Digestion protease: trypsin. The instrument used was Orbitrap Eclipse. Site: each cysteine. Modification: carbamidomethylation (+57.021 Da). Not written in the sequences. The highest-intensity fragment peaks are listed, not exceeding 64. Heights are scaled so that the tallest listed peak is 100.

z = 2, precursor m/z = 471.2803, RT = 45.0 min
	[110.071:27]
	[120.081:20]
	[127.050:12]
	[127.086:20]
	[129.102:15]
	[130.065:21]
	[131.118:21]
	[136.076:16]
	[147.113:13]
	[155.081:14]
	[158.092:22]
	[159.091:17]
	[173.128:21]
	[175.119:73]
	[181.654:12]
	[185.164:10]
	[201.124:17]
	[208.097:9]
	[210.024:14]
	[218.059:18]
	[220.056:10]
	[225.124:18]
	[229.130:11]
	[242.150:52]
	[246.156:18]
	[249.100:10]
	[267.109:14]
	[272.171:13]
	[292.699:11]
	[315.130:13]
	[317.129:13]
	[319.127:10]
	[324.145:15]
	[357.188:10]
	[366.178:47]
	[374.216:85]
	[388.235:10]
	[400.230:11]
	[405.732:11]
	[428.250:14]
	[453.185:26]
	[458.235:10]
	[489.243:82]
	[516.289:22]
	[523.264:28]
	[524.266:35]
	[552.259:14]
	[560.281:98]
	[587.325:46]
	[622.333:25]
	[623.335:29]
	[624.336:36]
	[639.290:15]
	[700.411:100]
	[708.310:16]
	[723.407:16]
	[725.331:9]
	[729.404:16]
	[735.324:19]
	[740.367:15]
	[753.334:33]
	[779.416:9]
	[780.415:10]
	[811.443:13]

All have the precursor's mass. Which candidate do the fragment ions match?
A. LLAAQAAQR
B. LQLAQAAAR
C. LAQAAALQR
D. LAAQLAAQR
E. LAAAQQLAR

It's B: LQLAQAAAR. Looking at matched b and y ions, we get 2 for A, 6 for B, 1 for C, 2 for D and 2 for E.

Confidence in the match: very strong, 99%
Fragment annotation:
| m/z | ion |
|---|---|
| 700.411 | y7+ |
| 175.119 | y1+ |
| 242.150 | b2+ |
| 587.325 | y6+ |
| 516.289 | y5+ |
| 158.092 | y1-NH3+ |
| 225.124 | b2-NH3+ |
| 246.156 | y2+ |
| 811.443 | y8-NH3+ |
| 229.130 | y2-NH3+ |
Probably mixed in: VEHWSNVADQAR [z=3] - b3+ 366.178, y3+ 374.216, y4+ 489.243, b4+ 552.259, y5+ 560.281, b5+ 639.290, b6+ 753.334